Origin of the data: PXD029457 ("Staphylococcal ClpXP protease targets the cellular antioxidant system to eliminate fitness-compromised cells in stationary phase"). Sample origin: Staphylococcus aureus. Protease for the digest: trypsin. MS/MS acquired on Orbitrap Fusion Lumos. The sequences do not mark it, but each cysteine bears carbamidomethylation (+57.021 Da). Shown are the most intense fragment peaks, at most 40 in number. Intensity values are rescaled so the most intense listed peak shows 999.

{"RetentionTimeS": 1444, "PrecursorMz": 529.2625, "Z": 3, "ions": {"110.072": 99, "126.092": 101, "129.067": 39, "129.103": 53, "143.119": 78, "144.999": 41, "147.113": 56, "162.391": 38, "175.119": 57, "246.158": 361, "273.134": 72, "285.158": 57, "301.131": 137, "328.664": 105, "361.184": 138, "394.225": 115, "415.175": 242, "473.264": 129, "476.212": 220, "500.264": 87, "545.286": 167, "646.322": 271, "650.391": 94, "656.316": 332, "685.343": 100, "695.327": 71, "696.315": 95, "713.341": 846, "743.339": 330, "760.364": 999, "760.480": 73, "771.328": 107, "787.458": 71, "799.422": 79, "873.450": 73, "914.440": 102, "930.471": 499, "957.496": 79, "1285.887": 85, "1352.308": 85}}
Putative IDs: {"HYGGLQGLNK(ac)DDAR": "90%"}
Modified residues: acetylation on K10 | Theoretical neutral mass: 1584.7645 Da | Error: +0.8 ppm | Share of listed intensity explained: 78% | Bond coverage: 10 of 13 | Source protein: 2,3-bisphosphoglycerate-dependent phosphoglycerate mutase (gpmA, P65708) | Order not fixed by the main ion series: H1-Y2, L5-Q6
Fragment matches:
m/z 175.119: y1
m/z 246.158: y2
m/z 361.184: y3
m/z 476.212: y4
m/z 646.322: y5
m/z 760.364: y6
m/z 873.450: y7
m/z 930.471: y8
m/z 301.131: b2
m/z 415.175: b4
m/z 656.316: b6
m/z 328.664: b6++
m/z 713.341: b7
m/z 743.339: y6-NH3
m/z 695.327: b7-H2O
m/z 696.315: b7-NH3
m/z 273.134: a2
m/z 685.343: a7
m/z 285.158: int(NK(ac))
m/z 110.072: immonium H
m/z 126.092: immonium K(ac)-NH3
m/z 143.119: immonium K(ac)